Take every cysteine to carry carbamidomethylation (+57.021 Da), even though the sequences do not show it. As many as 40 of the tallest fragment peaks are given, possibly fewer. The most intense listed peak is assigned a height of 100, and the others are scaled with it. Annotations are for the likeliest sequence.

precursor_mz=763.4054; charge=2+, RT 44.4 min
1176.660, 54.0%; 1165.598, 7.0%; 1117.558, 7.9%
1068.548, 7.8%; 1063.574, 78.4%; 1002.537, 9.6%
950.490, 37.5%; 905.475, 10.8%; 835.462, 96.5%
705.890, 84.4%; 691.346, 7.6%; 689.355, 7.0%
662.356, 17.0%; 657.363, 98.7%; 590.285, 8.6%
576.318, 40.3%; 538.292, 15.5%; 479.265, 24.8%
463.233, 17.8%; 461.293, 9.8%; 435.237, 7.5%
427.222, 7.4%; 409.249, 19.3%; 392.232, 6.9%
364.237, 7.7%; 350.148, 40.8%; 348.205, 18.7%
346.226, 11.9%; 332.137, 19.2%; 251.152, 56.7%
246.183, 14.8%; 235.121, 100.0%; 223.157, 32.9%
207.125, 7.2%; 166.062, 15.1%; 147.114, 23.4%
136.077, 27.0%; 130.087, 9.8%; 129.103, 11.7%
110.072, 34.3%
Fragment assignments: 147.114 is y1 +K, 246.183 is y2 +V, 409.249 is y3 +Y, 538.292 is y4 +E, 835.462 is y7 +PTV, 950.490 is y8 +D, 1063.574 is y9 +L, 1176.660 is y10 +L, 657.363 is y11++ +H, 705.890 is y12++ +P, 350.148 is b3 +DPH, 463.233 is b4 +L, 576.318 is b5 +L, 691.346 is b6 +D, 1117.558 is b10, 129.103 is y1-H2O, 130.087 is y1-NH3, 332.137 is b3-H2O, 435.237 is a4, 207.125 is int. PH-CO, 223.157 is int. HL-CO, 235.121 is int. PH, 251.152 is int. HL, 348.205 is int. PHL, 364.237 is int. HLL, 427.222 is int. LDPT, 461.293 is int. PHLL, 479.265 is int. HLLD, 590.285 is int. PTVEY, 689.355 is int. PTVEYV, 110.072 is imm H, 136.077 is imm Y
Putative peptide: DPHLLDPTVEYVK
Estimated confidence: very high
Formula: C70H108N16O22
Monoisotopic mass: 1524.7824 Da
Bond coverage: 10 of 12
Taxon: Homo sapiens
Observed mass: 1524.796 Da

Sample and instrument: Source species: Homo sapiens. Enzyme: trypsin. Tandem mass spectra were obtained by HCD.